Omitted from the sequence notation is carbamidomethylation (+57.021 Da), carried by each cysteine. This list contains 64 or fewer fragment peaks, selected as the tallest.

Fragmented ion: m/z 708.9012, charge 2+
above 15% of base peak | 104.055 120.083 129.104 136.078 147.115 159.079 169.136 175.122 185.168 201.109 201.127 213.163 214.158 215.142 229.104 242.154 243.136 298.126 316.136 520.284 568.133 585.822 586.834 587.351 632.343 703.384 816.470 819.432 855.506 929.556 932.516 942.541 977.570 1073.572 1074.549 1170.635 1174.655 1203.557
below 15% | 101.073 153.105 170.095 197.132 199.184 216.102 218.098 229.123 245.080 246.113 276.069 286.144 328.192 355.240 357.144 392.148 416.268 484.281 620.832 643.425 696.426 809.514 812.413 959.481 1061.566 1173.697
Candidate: GETSLLLATDVAAR [high]
Modified residues: none | Elemental formula: C60H105N17O22 | Calculated mass: 1415.7620 Da | Precursor error: +18.2 ppm | Backbone bonds with an ion: 6 of 13 | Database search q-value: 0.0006 | Species: Brochothrix thermosphacta
Annotated peaks: 175.122 (y1 +R) | 416.268 (y4 +VAA) | 632.343 (y6 +TD) | 703.384 (y7 +A) | 816.470 (y8 +L) | 929.556 (y9 +L) | 357.144 (b4-H2O) | 159.079 (a2)

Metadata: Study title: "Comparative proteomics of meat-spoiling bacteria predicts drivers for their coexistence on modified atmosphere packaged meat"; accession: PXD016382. Digestion protease: trypsin. MS instrument: Q Exactive HF-X | fragmentation: HCD.